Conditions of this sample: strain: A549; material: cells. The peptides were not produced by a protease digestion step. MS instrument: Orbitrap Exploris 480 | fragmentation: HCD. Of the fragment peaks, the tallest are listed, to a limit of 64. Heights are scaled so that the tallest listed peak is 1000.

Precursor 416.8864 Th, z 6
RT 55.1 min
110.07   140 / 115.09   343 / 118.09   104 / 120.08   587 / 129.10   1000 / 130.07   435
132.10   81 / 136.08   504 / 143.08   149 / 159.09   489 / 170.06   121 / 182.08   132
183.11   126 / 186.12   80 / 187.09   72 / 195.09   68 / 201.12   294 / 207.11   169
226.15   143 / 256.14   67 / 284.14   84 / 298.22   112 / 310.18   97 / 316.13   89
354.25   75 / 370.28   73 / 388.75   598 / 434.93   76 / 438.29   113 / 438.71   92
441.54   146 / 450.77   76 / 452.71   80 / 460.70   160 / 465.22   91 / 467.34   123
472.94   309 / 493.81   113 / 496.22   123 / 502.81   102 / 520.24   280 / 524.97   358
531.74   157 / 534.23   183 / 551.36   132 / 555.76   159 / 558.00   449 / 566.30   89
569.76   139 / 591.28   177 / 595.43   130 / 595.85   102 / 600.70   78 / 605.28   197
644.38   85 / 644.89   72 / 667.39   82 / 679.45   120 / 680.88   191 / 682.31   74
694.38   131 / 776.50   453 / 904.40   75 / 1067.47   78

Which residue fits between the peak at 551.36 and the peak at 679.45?
Gap 128.09: lysine (K), residue mass 128.09.

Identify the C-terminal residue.
Tyrosine (Y)

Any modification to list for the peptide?
The answer is no.

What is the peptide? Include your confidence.
AAYGHFGRDSFPWEVPKKLKY
Confidence: 99%
Other possibilities: none in contention

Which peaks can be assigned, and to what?
y1 182.08; y2 310.18; y4 551.36; y5 679.45; y6 776.50; y6^2 388.75; y7^2 438.29; y8^2 502.81; y9^2 595.85; y10^2 644.38; b2 143.08; b10^2 531.74; b11^2 605.28; y8-18^2 493.81; a2 115.09; int PKK 354.25; int KKL 370.28; int PKKL 467.34; imm(H) 110.07; imm(F) 120.08; imm(Y) 136.08; imm(W) 159.09

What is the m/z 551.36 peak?
The annotation at m/z 551.36 is y4, which stands for the last 4 residues (KLKY), charge 1+.

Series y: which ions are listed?
y1, y2, y4, y5, y6, y7, y8, y9 and y10.

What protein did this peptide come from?
S-adenosylmethionine synthase isoform type-2 (MAT2A, P31153, Homo sapiens), residues 375 to 395.

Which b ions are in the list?
b2, b10 and b11.